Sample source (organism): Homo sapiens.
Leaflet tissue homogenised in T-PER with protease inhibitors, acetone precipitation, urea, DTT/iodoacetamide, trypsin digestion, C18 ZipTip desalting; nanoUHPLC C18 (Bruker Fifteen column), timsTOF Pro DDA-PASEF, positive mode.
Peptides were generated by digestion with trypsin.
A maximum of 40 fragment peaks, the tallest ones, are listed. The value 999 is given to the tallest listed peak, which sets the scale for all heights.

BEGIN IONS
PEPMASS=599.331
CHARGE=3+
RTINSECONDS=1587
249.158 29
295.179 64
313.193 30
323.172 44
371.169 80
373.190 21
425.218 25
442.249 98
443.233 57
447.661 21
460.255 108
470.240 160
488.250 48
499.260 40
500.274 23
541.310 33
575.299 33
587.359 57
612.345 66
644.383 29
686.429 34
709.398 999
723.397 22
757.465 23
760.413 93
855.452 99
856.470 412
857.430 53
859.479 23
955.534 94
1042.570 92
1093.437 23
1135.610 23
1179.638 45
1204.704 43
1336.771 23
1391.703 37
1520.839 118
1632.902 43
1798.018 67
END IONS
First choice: YLGEEYVK(cam)AVGNLRK (confidence 35%)
Precursor neutral mass: 1794.971 Da
Fragment annotation:
y13++	760.413
y5	587.359
y10	1204.704
y14	1632.902
y6	686.429
a2	249.158
y7	757.465